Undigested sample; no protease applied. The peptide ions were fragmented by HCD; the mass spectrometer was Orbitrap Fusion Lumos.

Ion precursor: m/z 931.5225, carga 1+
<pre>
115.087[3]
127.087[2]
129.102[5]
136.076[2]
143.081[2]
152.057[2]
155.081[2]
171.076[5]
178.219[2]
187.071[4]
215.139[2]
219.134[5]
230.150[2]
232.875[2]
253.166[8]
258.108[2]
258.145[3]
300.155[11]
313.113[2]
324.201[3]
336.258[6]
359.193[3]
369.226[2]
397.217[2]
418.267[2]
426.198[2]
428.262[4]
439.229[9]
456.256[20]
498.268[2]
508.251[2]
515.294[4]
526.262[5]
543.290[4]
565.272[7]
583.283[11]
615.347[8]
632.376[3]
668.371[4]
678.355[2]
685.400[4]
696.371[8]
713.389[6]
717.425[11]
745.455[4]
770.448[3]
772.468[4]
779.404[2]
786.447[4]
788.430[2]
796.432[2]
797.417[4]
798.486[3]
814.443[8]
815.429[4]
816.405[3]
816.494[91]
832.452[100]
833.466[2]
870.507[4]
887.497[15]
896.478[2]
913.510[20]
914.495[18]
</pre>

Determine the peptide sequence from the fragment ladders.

For precursor m/z 931.5225 and charge 1+: neutral mass 930.515 Da.

y series (read from the C-terminus; start 19.018, water plus a proton):
y2 219.134: +200.116 = perhaps L/I + S, or T + V (order unknown)
y 632.376: +413.242 = unidentified residues
y 745.455: +113.079 = L/I
y 816.494: +71.039 = A
Last y -> MH+ (whole peptide): 115.03 = D

With a proton (1.007) as the starting point, the b ladder from the N-terminus reads:
b 187.071: +186.064 = perhaps W, or A + D, or E + G (order unknown)
b 300.155: +113.084 = L/I
b 456.256: +156.101 = R
b 543.290: +87.034 = S
b 713.389: +170.099 = perhaps A + V, or G + L/I (order unknown)
b 814.443: +101.054 = T
End of the b ladder to MH+ - H2O: 99.07 = V

Combined: DALRS[gap 170.099]TV. These steps give only the mass of each gap. L stands for leucine or isoleucine, which have the same mass.

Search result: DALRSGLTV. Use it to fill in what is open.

Gap 170.099 -> GL (170.106)
Whole peptide: calculated 930.513 Da, measured 930.515.

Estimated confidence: 99%
Ion assignments:
ion	m/z
b(2)+	187.071
int. LT	215.139
y(2)+	219.134
int. SGL	258.145
b(3)+	300.155
int. SGLT	359.193
a(4)+	428.262
b(4)-NH3+	439.229
b(4)+	456.256
a(5)+	515.294
b(5)-NH3+	526.262
b(5)+	543.290
b(6)-NH3+	583.283
y(6)-NH3+	615.347
y(6)+	632.376
a(7)+	685.400
b(7)-NH3+	696.371
b(7)+	713.389
y(7)+	745.455
a(8)+	786.447
b(8)-H2O+	796.432
b(8)-NH3+	797.417
y(8)-H2O+	798.486
b(8)+	814.443
y(8)+	816.494
precursor-H2O+	913.510
precursor-NH3+	914.495